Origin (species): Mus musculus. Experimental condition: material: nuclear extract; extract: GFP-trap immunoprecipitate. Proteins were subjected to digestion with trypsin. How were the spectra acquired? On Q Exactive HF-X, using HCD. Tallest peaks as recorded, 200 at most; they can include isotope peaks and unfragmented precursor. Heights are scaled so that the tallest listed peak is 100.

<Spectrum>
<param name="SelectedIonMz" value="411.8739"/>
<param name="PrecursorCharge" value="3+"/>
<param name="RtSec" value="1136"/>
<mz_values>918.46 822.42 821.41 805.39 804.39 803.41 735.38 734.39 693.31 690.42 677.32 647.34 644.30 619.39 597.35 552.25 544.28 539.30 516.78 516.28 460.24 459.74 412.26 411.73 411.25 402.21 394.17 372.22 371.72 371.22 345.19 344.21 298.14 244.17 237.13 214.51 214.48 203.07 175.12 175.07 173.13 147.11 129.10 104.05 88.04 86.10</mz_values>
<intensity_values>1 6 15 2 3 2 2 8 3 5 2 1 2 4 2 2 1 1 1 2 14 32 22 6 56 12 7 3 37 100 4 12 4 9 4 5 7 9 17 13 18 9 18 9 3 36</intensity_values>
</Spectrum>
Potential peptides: {"DSLPSSSREQK": "firm"}
Mods: none; Formula: C49H84N16O21; Calculated monoisotopic mass: 1232.5997 Da; Precursor mass error: +0.1 ppm; Matched intensity: 36%; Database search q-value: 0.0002; Protein match: Zinc finger and BTB domain containing 10 (Zbtb10, E9Q8X5); Position in protein: 481-491; Neutral mass: 1232.600 Da
Fragment assignments: 86.10 Imm-L/I, 88.04 a1, 129.10 y1-H2O, 147.11 y1, 175.07 a2, 203.07 b2, 298.14 b3-H2O, 402.21 y7-H2O++, 459.74 y8++, 460.24 y8++ isotope, 516.28 y9++, 516.78 y9++ isotope, 644.30 PSSSRE internal, 647.34 y5, 734.39 y6, 735.38 y6 isotope, 803.41 y7-H2O, 804.39 y7-NH3, 821.41 y7, 822.42 y7 isotope, 918.46 y8